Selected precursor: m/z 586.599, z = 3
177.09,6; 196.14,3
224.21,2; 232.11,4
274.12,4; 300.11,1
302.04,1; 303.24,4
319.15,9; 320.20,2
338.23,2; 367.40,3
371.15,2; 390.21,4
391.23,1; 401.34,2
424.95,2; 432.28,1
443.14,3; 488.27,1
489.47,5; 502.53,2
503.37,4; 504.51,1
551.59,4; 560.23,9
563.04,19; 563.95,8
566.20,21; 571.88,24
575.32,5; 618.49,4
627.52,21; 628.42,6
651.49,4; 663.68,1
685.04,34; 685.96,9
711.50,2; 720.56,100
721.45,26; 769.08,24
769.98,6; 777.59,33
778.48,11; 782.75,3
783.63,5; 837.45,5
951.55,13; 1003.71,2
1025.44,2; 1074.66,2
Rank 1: [Carbamidomethyl]-FNADEFEDMVAEKR (prob. 80%)
Measured neutral mass: 1756.775 Da
Annotated peaks:
177.09	a1
303.24	y2
319.15	b2
367.40	y6++
390.21	b3
391.23	b3 13C
424.95	y7++
489.47	y8++
503.37	y4
504.51	y4 13C
563.04	y9++
627.52	y10++
685.04	y11++
711.50	y12-H2O++
720.56	y12++
777.59	y13++
1025.44	b8

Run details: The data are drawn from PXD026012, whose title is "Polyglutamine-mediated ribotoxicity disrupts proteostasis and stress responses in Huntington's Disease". The study's record names Homo sapiens and Mus musculus. Sample details: method: CID, ion trap MS/MS peak list (MaxQuant). Digestion: trypsin. Fragments were measured at unit resolution, so match them within 0.5 m/z.